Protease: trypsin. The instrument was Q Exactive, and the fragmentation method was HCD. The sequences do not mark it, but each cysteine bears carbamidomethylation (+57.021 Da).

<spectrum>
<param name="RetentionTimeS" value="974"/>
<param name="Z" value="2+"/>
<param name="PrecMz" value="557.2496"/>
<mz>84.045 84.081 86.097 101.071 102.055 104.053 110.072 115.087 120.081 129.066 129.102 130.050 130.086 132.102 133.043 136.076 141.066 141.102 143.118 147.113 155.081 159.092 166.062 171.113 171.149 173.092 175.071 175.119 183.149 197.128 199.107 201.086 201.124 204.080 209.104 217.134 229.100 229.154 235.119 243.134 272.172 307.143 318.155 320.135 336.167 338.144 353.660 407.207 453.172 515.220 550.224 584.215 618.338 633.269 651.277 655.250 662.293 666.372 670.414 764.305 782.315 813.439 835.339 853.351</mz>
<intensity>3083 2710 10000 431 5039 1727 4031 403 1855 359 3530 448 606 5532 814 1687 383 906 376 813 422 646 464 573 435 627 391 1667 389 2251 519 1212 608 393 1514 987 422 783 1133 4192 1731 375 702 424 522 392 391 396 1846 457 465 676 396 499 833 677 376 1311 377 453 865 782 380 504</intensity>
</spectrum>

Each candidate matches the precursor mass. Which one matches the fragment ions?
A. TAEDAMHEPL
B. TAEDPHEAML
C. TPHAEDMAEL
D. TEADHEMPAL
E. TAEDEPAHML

Result: C, TPHAEDMAEL. Ion matches (b and y): 3 for A, 3 for B, 7 for C, 1 for D and 2 for E.

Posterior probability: 0.99
Interpreted peaks: 132.10 -> y1 | 199.11 -> b2 | 336.17 -> b3 | 407.21 -> b4 | 651.28 -> b6 | 782.32 -> b7 | 853.35 -> b8 | 243.13 -> y2-H2O | 318.16 -> b3-H2O | 633.27 -> b6-H2O | 764.31 -> b7-H2O | 835.34 -> b8-H2O | 171.11 -> a2 | 320.14 -> internal-HAE-H2O | 338.14 -> internal-HAE | 453.17 -> internal-HAED | 550.22 -> internal-PHAED | 84.05 -> immonium E-H2O | 86.10 -> immonium L/I | 102.06 -> immonium E | 104.05 -> immonium M | 110.07 -> immonium H